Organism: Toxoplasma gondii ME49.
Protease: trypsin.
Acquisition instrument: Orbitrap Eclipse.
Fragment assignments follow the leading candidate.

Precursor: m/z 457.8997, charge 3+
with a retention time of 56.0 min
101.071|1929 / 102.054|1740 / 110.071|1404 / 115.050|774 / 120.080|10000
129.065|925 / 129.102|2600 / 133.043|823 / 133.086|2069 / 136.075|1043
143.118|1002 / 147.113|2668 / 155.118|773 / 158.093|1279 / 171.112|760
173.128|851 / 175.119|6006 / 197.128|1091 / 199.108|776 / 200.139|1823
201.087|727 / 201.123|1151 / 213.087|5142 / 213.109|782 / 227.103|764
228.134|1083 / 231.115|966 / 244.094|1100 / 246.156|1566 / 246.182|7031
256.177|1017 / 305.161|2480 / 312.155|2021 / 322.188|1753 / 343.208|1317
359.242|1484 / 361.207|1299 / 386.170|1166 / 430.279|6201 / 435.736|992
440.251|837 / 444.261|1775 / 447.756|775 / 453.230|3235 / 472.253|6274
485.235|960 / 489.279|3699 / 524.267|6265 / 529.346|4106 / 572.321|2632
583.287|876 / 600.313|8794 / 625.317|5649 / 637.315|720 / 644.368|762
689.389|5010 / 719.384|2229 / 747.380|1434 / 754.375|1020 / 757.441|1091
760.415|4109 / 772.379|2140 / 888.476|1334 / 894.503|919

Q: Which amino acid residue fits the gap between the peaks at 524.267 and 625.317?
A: The two peaks differ by 101.050; this matches threonine (T), residue mass 101.048.

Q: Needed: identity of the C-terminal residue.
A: R, arginine.

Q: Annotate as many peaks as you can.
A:
m/z 101.07: imm Q
m/z 102.05: imm E
m/z 120.08: b2-NH3^2
m/z 158.09: y1-NH3
m/z 175.12: y1
m/z 256.18: b2
m/z 305.16: y2-NH3
m/z 322.19: y2
m/z 343.21: b3
m/z 444.26: a4
m/z 453.23: y3
m/z 472.25: b4
m/z 524.27: y4
m/z 583.29: b5-NH3
m/z 600.31: b5
m/z 625.32: y5
m/z 719.38: a6
m/z 747.38: b6
m/z 754.38: y6-H2O
m/z 772.38: y6

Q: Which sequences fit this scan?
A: RVSEQFTAMFR - 0.99
Looks chimeric with: GGEAAVQAC(cam)VAALR, 3+, precursor 458.24. Ions: b2 115.05, b3 244.09, y3 359.24, b5 386.17, y4 430.28, b6 485.24, y5 529.35, y7 760.42, y8 888.48